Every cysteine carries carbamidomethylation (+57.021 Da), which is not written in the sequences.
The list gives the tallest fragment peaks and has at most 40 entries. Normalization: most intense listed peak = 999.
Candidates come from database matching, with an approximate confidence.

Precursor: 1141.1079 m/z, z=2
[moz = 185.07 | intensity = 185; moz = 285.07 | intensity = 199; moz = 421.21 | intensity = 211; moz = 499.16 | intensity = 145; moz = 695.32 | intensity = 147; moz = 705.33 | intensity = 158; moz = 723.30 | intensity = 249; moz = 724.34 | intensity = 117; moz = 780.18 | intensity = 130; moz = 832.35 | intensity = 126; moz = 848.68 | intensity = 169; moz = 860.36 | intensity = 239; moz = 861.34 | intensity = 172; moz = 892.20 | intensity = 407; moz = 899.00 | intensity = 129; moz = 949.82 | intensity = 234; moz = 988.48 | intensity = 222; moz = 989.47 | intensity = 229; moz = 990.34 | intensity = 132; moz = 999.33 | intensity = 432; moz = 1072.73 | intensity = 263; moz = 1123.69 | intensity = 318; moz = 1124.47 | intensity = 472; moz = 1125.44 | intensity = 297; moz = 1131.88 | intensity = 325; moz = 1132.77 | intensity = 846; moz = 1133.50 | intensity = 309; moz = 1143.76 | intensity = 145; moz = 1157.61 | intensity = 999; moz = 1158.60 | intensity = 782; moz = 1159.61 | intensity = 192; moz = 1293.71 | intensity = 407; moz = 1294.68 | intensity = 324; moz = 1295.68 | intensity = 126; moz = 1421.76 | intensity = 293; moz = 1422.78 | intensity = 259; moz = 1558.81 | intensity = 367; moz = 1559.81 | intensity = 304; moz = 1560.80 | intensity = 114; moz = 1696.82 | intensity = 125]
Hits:
* HFVDSHHQK(+8)PVNAIIEHVR(+10), probability 0.99
Modifications: a heavy SILAC label on K9 and a heavy SILAC label on R19; Elemental formula: C89[13C]12H155N27[15N]6O27; Calculated mass: 2280.1995 Da; Matched intensity: 75%; Backbone bonds with an ion: 11 of 18; Protein's organism: Homo sapiens; Residues the ladder does not order: P10-E16, H17-V18
Peak labels: 185.07 = y1 | 421.21 = y3 | 1157.61 = y10 | 1293.71 = y11 | 1421.76 = y12 | 1558.81 = y13 | 780.18 = y13(2+) | 848.68 = y14(2+) | 892.20 = y15(2+) | 949.82 = y16(2+) | 1072.73 = y18(2+) | 285.07 = b2 | 499.16 = b4 | 723.30 = b6 | 860.36 = b7 | 988.48 = b8 | 1124.47 = b9 | 705.33 = b6-H2O | 695.32 = a6 | 832.35 = a7 | 999.33 = y17(2+) or b17(2+) | 1131.88 = prec-H2O(2+) | 724.34 = b6 iso1 | 1125.44 = b9 iso1 | 1158.60 = y10 iso1 | 1294.68 = y11 iso1 | 1422.78 = y12 iso1 | 1559.81 = y13 iso1

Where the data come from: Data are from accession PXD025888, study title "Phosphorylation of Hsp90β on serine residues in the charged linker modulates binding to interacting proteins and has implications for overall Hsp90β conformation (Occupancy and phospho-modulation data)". Origin (species): Homo sapiens. The instrument in this experiment was Orbitrap Fusion. Fragments were measured at unit resolution, so match them within 0.5 m/z.